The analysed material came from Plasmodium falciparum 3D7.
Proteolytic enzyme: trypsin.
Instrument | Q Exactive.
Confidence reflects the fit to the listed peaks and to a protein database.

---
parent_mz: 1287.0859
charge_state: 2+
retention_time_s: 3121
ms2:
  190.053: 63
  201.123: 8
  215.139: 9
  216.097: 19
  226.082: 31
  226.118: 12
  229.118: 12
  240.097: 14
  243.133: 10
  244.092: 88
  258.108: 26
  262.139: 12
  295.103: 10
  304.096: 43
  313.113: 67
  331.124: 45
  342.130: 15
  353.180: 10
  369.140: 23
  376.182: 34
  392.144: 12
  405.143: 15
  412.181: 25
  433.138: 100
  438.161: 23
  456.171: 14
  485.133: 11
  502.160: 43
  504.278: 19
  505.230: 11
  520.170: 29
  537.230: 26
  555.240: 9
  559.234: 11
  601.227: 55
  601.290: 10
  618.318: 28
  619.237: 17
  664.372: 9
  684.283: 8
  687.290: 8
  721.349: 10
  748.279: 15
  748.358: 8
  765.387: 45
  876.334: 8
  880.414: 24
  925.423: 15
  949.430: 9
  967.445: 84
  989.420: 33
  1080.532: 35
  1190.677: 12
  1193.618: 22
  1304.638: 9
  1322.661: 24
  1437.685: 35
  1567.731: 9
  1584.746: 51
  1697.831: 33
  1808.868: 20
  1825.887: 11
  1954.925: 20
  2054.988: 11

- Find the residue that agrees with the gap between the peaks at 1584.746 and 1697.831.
  The spacing comes out at 113.085. That corresponds to leucine or isoleucine (L/I), residue mass 113.084.

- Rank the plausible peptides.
  (ac)-M(ox)NESVEQLFDELISDFNKNDK (prob. 99%)

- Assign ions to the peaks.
  433.138 b3; 244.092 int(NE); 967.445 y8; 313.113 int(NES-H2O); 190.053 b1; 601.227 b5-H2O; 1584.746 y13; 765.387 y6; 331.124 int(NES); 502.160 b4-H2O; 304.096 b2; 1437.685 y12; 1080.532 y9; 376.182 y3; 1697.831 y14; 989.420 b8; 226.082 int(NE-H2O); 520.170 b4; 618.318 y5; 258.108 int(EQ); 880.414 y7; 1322.661 y11; 369.140 b3-CH4SO; 1193.618 y10; 1954.925 y16; 1808.868 y15-NH3; 216.097 int(NE-CO); 504.278 y4; 619.237 b5; 405.143 a3; 748.279 b6; 925.423 b8-CH4SO; 240.097 b2-CH4SO; 456.171 b4-CH4SO; 262.139 y2; 392.144 int(FDE); 229.118 int(VE); 1825.887 y15; 505.230 int(LFDE); 601.290 y5-NH3; 243.133 int(EL); 1304.638 y11-H2O; 949.430 y8-H2O; 1567.731 y13-NH3; 555.240 b5-CH4SO; 215.139 int(EL-CO); 748.358 y6-NH3; 201.123 int(IS); 684.283 b6-CH4SO; 876.334 b7

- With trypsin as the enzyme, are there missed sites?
  No cut occurred after K18, so the count is 1.

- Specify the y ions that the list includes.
  y2, y3, y4, y5, y6, y7, y8, y9, y10, y11, y12, y13, y14, y15 and y16.

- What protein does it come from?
  Mediator of RNA polymerase II transcription subunit 18, putative (PF3D7_1213200, Q8I5S3), residues 1 to 21.